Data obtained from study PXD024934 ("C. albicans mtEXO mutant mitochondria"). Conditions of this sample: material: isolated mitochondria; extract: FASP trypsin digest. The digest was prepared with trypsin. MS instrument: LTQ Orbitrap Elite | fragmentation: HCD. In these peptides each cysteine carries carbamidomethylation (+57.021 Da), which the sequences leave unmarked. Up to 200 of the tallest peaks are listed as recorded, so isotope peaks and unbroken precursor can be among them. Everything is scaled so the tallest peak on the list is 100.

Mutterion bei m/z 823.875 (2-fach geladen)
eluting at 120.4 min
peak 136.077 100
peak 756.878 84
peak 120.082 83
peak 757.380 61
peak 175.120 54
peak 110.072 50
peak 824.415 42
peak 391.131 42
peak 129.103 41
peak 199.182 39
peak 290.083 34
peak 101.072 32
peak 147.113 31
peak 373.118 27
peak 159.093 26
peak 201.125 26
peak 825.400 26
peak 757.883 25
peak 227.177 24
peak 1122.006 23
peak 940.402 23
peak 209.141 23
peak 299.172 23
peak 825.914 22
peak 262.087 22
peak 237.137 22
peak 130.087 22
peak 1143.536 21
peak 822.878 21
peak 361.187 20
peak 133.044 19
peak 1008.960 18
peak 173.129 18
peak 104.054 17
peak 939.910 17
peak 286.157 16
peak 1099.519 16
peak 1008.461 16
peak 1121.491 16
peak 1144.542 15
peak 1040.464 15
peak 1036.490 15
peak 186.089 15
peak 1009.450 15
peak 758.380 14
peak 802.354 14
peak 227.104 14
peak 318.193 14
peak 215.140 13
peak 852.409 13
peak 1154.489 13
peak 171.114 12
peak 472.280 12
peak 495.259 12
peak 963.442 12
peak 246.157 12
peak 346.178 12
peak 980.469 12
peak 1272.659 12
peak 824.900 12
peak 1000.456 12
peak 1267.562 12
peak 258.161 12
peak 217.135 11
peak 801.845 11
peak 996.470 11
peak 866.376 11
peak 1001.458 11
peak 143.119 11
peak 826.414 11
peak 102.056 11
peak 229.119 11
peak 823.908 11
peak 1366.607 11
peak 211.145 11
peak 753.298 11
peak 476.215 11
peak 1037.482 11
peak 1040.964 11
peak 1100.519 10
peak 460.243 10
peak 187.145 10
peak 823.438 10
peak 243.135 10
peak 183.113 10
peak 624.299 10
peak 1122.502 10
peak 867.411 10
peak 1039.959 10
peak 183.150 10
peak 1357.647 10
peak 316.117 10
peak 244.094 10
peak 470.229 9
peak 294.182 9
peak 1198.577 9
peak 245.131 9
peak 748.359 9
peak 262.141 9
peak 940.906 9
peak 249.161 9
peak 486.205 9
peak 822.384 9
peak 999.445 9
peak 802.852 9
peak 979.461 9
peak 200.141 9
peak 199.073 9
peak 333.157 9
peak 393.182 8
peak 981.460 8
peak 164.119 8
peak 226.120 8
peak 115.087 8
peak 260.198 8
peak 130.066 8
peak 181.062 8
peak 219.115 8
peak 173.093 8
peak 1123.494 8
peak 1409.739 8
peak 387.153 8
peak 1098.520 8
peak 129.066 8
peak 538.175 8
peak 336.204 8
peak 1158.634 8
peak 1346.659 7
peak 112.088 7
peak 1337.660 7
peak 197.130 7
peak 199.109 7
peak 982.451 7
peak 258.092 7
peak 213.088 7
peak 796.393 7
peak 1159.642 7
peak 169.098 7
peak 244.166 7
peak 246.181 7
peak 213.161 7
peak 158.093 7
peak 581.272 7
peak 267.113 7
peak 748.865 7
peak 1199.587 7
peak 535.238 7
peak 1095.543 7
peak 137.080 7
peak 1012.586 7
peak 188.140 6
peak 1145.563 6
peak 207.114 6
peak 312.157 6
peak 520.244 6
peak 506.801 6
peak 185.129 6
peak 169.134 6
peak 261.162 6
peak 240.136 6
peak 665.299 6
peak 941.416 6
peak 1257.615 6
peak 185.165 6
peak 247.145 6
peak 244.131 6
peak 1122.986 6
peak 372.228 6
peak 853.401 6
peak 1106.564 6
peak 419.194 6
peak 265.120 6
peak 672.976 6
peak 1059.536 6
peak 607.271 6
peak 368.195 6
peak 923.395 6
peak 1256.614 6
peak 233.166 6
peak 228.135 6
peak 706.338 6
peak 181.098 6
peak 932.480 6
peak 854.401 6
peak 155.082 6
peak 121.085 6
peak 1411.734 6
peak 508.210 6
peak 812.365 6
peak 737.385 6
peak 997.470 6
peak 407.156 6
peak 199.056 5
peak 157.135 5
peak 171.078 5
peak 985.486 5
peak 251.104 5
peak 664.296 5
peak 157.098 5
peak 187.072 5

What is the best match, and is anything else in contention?
CETLYQDLESNFK
Estimated confidence: 0.99

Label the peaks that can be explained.
101.07,immonium Q
102.06,immonium E
120.08,immonium F
121.09,immonium F M+1
129.10,y1-18
130.09,y1-17
133.04,a1
136.08,immonium Y
137.08,immonium Y M+1
147.11,y1
262.09,a2
290.08,b2
294.18,y2
373.12,b3-18
391.13,b3
407.16,internal YQD
486.21,b4-18
495.26,y4
520.24,internal LYQD
607.27,y5-17
624.30,y5
737.39,y6
852.41,y7
963.44,y8-17
980.47,y8
1143.54,y9
1144.54,y9 M+1
1256.61,y10
1257.62,y10 M+1
1357.65,y11